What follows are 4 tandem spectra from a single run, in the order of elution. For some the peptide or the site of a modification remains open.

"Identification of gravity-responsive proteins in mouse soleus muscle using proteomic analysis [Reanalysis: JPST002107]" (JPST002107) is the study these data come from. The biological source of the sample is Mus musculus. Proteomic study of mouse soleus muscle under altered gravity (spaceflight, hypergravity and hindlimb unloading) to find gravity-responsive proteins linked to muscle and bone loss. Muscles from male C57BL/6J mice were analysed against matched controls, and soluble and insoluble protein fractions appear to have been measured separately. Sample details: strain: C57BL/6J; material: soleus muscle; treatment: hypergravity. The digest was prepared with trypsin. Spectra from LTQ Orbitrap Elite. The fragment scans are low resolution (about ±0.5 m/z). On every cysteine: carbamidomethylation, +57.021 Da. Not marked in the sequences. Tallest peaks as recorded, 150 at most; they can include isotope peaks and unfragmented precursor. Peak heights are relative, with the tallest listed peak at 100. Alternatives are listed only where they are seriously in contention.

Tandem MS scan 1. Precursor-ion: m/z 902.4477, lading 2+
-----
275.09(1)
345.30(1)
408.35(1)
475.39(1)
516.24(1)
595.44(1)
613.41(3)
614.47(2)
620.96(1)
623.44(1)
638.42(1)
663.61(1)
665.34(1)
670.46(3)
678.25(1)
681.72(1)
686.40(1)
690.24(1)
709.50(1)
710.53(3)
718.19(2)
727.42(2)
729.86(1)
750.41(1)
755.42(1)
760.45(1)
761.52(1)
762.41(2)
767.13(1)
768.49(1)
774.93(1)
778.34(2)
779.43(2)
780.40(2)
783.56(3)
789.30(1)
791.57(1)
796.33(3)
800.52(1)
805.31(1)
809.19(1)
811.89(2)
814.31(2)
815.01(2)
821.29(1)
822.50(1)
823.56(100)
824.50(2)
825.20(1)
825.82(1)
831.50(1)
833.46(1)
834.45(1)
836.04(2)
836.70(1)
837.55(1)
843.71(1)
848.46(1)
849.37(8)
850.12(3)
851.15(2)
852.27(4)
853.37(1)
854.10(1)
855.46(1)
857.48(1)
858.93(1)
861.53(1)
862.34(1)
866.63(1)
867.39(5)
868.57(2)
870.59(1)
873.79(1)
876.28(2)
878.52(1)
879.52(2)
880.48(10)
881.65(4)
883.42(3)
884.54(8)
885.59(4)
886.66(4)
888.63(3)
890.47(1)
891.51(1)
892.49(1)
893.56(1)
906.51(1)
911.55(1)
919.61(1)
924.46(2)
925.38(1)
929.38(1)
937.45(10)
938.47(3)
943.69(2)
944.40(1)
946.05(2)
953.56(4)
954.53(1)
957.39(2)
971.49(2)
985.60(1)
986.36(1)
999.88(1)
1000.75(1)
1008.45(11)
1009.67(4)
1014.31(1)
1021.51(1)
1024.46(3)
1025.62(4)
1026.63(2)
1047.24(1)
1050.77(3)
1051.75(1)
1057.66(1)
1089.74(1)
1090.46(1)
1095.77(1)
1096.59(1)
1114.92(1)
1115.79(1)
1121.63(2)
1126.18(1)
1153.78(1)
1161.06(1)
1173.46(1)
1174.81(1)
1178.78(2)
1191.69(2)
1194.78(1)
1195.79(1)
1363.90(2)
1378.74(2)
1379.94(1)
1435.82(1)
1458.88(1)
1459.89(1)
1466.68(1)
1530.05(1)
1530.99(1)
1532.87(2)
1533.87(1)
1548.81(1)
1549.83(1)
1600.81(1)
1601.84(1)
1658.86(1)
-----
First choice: TGPP(ox)GP(ox)SGIAGPP(ox)GPP(ox)GAAGK (55%); or TGP(ox)PGP(ox)SGIAGPP(ox)GPP(ox)GAAGK (10%); or anything else (35%)
The fragments leave the site open.
Assigned peaks, taking the likeliest candidate:
- 613.41: y7
- 670.46: y8 +G
- 783.56: y9 +P(ox)
- 880.48: y10 +P
- 937.45: y11 +G
- 1008.45: y12 +A
- 1178.78: y14 +GI
- 823.56: y19^2+
- 852.27: y20^2+ +G
- 796.33: b9
- 867.39: b10 +A
- 924.46: b11 +G
- 778.34: b9-H2O
- 849.37: b10-H2O
- 614.47: y7 isotope
- 868.57: b10 isotope
- 881.65: y10 isotope
- 925.38: b11 isotope
- 938.47: y11 isotope

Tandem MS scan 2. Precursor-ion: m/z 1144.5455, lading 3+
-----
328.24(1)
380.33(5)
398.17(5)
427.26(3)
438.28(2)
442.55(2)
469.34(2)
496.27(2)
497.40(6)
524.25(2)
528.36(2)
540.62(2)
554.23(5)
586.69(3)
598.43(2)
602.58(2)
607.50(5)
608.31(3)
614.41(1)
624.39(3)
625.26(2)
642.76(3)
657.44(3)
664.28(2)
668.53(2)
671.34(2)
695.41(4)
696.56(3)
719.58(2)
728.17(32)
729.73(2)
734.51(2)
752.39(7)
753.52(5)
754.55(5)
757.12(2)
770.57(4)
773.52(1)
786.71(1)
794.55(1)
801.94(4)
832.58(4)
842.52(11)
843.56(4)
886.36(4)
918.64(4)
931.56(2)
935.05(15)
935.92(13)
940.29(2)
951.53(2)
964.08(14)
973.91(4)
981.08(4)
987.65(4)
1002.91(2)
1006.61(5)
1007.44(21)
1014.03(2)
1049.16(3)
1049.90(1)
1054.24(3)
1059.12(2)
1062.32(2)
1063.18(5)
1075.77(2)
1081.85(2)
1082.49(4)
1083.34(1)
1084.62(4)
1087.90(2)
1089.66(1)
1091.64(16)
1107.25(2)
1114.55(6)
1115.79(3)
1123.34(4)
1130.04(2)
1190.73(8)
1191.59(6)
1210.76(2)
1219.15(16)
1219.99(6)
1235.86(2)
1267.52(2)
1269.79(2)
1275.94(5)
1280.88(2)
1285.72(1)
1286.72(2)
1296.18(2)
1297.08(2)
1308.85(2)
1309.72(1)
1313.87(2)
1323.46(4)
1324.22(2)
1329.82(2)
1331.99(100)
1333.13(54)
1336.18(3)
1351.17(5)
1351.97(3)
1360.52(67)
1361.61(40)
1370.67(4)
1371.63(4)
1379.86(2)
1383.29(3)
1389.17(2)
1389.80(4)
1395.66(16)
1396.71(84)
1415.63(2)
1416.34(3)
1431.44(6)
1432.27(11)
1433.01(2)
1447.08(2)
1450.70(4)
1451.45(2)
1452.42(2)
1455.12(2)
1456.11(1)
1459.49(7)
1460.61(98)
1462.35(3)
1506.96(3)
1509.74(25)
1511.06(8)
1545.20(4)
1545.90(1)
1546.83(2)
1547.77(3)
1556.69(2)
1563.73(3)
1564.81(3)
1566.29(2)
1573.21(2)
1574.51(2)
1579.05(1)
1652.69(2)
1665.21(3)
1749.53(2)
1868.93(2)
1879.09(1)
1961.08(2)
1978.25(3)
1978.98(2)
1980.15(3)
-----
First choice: GNDGAVGAAGPP(ox)GPTGP(ox)TGPP(ox)GFP(ox)GAVGAKGEAGP(ox)QGAR (25%); or GNDGAVGAAGPP(ox)GP(ox)TGPTGPP(ox)GFP(ox)GAVGAKGEAGP(ox)QGAR (20%); or GNDGAVGAAGP(ox)P(ox)GPTGPTGPP(ox)GFP(ox)GAVGAKGEAGP(ox)QGAR (20%); or anything else (35%)
The fragments leave the site open.
Assigned peaks, taking the likeliest candidate:
- 1114.55: y12
- 728.17: y16^2+
- 935.05: y20^2+
- 1014.03: y22^2+ +TG
- 1331.99: y29^2+
- 1360.52: y30^2+ +G
- 1395.66: y31^2+ +A
- 1431.44: y32^2+ +A
- 1509.74: y34^2+ +VG
- 1563.73: b19
- 1416.34: b33^2+
- 398.17: b5-NH3
- 554.23: b7-NH3
- 752.39: b10-H2O
- 1564.81: b19 isotope

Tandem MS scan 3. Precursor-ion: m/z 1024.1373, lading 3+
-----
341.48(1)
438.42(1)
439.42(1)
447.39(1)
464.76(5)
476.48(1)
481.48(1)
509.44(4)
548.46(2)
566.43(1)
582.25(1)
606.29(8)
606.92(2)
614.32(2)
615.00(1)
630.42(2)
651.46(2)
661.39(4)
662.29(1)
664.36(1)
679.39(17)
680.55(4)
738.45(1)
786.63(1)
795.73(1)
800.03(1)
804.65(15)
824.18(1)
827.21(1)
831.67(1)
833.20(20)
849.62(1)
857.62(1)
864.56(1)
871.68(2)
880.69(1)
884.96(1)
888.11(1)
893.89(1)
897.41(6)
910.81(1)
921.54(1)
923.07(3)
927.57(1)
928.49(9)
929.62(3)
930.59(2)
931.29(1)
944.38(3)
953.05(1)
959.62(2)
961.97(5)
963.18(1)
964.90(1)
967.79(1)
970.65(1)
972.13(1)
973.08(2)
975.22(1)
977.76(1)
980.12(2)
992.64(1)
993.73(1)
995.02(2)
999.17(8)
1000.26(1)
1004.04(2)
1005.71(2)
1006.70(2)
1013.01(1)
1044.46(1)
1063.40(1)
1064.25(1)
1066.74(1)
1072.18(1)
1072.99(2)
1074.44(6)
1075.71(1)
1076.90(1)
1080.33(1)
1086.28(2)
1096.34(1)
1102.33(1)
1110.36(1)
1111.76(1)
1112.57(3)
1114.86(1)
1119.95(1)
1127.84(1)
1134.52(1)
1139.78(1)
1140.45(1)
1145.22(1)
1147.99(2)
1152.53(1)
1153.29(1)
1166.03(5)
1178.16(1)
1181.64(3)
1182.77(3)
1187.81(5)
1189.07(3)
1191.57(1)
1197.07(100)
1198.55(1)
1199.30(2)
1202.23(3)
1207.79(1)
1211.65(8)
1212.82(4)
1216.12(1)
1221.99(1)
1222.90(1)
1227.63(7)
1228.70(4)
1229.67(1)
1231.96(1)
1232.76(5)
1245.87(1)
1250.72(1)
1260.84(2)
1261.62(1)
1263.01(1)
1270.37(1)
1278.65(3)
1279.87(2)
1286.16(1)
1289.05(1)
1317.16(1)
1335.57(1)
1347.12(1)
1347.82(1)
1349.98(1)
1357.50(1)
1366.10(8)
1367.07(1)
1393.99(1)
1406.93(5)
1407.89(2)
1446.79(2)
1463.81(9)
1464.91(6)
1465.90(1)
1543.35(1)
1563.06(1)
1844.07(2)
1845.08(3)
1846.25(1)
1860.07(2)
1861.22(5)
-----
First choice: GLP(ox)GPP(ox)GAPGP(ox)QGFQGPP(ox)GEPGEP(ox)GGSGPMGPR (60%); or anything else (40%)
Assigned peaks:
- 928.49: y10
- 464.76: y10^2+
- 1211.65: y13 +PGE
- 606.29: y13^2+
- 804.65: y17^2+
- 833.20: y18^2+ +G
- 999.17: y21^2+ +GFQ
- 679.39: b8
- 1074.44: b12
- 1278.65: b14 +GF
- 1406.93: b15 +Q
- 1463.81: b16 +G
- 1187.81: y25-H2O^2+
- 661.39: b8-H2O
- 651.46: a8
- 662.29: b8-H2O isotope
- 680.55: b8 isotope
- 929.62: y10 isotope
- 1212.82: y13 isotope
- 1407.89: b15 isotope
- 1464.91: b16 isotope

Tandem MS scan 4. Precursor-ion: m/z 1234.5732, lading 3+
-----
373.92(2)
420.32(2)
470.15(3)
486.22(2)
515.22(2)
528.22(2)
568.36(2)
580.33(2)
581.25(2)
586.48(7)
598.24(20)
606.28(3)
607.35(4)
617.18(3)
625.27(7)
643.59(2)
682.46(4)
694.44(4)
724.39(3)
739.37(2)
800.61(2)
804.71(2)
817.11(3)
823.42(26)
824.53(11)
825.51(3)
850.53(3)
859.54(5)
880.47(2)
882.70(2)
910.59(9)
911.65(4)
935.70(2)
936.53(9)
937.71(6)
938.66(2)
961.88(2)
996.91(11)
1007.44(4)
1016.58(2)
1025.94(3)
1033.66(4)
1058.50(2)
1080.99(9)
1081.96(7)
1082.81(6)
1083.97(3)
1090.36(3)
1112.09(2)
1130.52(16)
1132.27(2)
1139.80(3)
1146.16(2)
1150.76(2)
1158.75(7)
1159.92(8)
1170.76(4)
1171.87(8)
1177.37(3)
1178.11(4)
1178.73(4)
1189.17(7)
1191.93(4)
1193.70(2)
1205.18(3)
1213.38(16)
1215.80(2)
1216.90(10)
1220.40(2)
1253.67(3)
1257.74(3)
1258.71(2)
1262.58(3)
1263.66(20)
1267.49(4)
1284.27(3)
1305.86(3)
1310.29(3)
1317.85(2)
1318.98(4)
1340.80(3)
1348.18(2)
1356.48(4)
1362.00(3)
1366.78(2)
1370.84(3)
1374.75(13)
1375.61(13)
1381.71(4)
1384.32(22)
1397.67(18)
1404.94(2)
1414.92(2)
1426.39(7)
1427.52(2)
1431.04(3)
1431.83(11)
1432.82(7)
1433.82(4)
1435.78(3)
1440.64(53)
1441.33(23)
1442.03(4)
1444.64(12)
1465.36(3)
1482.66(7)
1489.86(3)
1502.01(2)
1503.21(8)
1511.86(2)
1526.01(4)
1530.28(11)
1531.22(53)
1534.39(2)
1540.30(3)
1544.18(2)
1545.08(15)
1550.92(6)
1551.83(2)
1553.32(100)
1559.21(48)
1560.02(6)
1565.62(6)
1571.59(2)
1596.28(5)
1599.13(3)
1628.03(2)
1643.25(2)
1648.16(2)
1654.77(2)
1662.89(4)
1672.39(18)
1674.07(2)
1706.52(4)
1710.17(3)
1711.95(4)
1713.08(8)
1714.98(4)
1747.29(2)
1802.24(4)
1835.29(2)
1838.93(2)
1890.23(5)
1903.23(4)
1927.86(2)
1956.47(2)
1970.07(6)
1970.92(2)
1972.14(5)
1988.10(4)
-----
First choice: TGDSGPAGP(ox)PGPP(ox)GPP(ox)GPP(ox)GPPSGGYDFSFLPQPPQEK (20%); or TGDSGPAGPP(ox)GPP(ox)GP(ox)PGPP(ox)GPPSGGYDFSFLPQPPQEK (15%); or anything else (65%)
The fragments leave the site open.
Assigned peaks, taking the likeliest candidate:
- 598.24: y5
- 823.42: y7 +PQ
- 936.53: y8 +L
- 1170.76: y10 +SF
- 1080.99: y20^2+
- 1530.28: y30^2+
- 1559.21: y31^2+ +G
- 1714.98: y35^2+
- 515.22: b6
- 910.59: b11
- 1007.44: b12 +P
- 1444.64: b17
- 1654.77: b19 +PP(ox)
- 996.91: b23^2+
- 1440.64: b31^2+
- 580.33: y5-H2O
- 625.27: b8-H2O
- 1374.75: b30-H2O^2+
- 824.53: y7 isotope
- 911.65: b11 isotope
- 937.71: y8 isotope